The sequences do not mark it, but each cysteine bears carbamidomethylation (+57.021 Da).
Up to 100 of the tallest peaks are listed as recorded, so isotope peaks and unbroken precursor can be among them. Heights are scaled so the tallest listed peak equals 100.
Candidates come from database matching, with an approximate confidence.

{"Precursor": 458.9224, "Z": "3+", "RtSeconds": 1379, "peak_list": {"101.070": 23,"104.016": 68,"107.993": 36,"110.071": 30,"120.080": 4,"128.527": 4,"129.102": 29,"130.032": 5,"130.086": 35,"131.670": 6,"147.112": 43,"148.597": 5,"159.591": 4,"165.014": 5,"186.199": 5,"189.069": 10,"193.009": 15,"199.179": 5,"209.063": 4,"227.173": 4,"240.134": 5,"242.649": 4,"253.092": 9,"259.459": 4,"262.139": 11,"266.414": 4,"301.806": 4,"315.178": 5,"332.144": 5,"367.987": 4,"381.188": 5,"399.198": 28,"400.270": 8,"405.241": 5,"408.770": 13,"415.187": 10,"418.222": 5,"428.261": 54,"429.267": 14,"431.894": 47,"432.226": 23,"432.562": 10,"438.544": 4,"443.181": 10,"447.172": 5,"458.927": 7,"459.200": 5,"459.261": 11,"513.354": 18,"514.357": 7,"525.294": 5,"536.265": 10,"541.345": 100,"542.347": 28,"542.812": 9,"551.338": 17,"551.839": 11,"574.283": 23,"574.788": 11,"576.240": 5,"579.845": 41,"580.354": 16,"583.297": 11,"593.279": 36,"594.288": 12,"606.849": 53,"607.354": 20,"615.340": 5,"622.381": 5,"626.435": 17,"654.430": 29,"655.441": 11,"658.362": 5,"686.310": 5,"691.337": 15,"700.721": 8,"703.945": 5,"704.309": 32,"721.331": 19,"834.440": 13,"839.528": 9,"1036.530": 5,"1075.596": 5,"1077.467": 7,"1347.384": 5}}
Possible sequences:
* GRTLLLQGHHDK - secure
Formula: C59H99N21O17; Monoisotopic mass: 1373.7528 Da; Error: -5.4 ppm; Bonds covered: 8 of 11
Assigned peaks:
  541.345 b5
  428.261 b4
  147.112 y1
  593.279 y5
  130.086 y1-NH3
  704.309 y6-NH3
  110.071 imm H
  654.430 b6
  129.102 y1-H2O
  542.347 b5 isotope
  399.198 y3
  101.070 imm Q
  721.331 y6
  513.354 a5
  626.435 a6
  429.267 b4 isotope
  459.261 prec+++ isotope
  262.139 y2
  458.927 prec+++
  514.357 a5 isotope
  332.144 int GHH
  447.172 int GHHD
  315.178 b3
  381.188 y3-H2O

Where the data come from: organism=Homo sapiens. The peptides result from digestion with trypsin. Ions fragmented via HCD.